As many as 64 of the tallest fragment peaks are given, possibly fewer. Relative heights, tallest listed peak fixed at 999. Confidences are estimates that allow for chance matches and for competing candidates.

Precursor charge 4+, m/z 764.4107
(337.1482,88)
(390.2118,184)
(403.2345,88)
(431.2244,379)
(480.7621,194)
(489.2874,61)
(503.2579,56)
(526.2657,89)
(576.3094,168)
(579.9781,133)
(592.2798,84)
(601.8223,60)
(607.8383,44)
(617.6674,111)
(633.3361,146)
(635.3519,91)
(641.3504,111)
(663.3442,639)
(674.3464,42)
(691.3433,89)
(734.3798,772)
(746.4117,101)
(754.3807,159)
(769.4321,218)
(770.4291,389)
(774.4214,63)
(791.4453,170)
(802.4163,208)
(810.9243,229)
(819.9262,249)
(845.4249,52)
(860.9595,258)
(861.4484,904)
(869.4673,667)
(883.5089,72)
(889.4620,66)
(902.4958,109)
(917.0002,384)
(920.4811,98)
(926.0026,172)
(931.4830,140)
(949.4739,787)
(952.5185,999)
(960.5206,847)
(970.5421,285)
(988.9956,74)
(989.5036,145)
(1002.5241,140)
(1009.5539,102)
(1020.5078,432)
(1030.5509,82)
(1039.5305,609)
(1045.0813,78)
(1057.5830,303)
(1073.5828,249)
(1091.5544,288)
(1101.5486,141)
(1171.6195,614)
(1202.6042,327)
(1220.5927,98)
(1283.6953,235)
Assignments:
390.2118: y3
489.2874: y4
576.3094: y5
663.3442: y6
734.3798: y7
949.4739: y9
1020.5078: y10
819.9262: b16^2
869.4673: b17^2
926.0026: b18^2
1283.6953: b26^2
845.4249: y8-NH3
337.1482: b3-NH3
592.2798: b6-NH3
691.3433: b7-NH3
754.3807: b15-H2O^2
810.9243: b16-H2O^2
860.9595: b17-NH3^2
917.0002: b18-H2O^2
952.5185: b19-H2O^2
1009.5539: b20-NH3^2
1045.0813: b21-NH3^2
Ranked matches:
1) QPQSPAVSATESRVSLVLALASQASSVSQR, probability 90%
PTMs: none; Chemical formula: C128H220N40O46; Mass error: +1.0 ppm; Share of listed intensity explained: 45%; Backbone bonds with an ion: 10 of 29; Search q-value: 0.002; Observed mass: 3053.614 Da; Residues the ladder does not order: Q1-L16, A19-L20, S22-Q23, S28-R30

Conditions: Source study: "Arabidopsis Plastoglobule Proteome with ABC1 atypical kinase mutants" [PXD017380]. This sample is of Arabidopsis thaliana origin. Proteins were proteolysed with trypsin. Tandem mass spectra were obtained on Q Exactive.